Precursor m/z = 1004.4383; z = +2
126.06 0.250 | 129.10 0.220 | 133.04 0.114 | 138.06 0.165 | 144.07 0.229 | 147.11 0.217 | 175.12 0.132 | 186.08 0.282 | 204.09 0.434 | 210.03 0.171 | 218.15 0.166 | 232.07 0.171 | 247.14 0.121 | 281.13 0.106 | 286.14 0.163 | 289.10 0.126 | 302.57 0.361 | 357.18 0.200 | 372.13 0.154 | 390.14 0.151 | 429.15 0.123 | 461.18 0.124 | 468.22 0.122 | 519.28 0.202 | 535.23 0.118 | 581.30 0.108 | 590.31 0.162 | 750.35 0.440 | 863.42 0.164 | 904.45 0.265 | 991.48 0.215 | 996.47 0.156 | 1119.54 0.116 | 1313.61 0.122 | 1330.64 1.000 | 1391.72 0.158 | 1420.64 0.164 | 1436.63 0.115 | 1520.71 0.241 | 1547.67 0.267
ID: ASAC[+57.0215]AGC[+57.0215]PNQQIC[+57.0215]ASDVAK (confident)
Modified residues: carbamidomethylation on C4, carbamidomethylation on C7 and carbamidomethylation on C13; Elemental formula: C78H130N26O30S3; Precursor mass error: +0.6 ppm; Explained intensity: 55%; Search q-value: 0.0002; From protein: Cytosolic Fe-S cluster assembly factor NUBP1 homolog (GEV33_013406, A0A8J6H7Y5); Protein positions: 27-45; Neutral mass: 2006.862 Da; Stretches of unproven order: A1-C4, G6-C7, P8-N9, S15-V17
Fragment matches:
126.06 0.250 unknown | 129.10 0.220 y1-H2O | 133.04 0.114 immonium C(cam) | 138.06 0.165 unknown | 144.07 0.229 unknown | 147.11 0.217 y1 | 175.12 0.132 unknown | 186.08 0.282 unknown | 204.09 0.434 unknown | 210.03 0.171 unknown | 218.15 0.166 y2 | 232.07 0.171 internal-AC[+57.0215] | 247.14 0.121 unknown | 281.13 0.106 unknown | 286.14 0.163 internal-DVA | 289.10 0.126 internal-C[+57.0215]AG | 302.57 0.361 unknown | 357.18 0.200 unknown | 372.13 0.154 b4-H2O | 390.14 0.151 b4 | 429.15 0.123 internal-GC[+57.0215]PN | 461.18 0.124 b5 | 468.22 0.122 internal-PNQQ | 519.28 0.202 y5 | 535.23 0.118 unknown | 581.30 0.108 unknown | 590.31 0.162 y6 | 750.35 0.440 y7 | 863.42 0.164 y8 | 904.45 0.265 unknown | 991.48 0.215 y9 | 996.47 0.156 unknown | 1119.54 0.116 y10 | 1313.61 0.122 y12-NH3 | 1330.64 1.000 y12 | 1391.72 0.158 unknown | 1420.64 0.164 unknown | 1436.63 0.115 unknown | 1520.71 0.241 unknown | 1547.67 0.267 y14

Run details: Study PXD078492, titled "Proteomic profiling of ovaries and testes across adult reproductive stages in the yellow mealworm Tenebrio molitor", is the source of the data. The biological material was derived from Tenebrio molitor. Proteins were digested with trypsin. Setup: Q Exactive HF, HCD.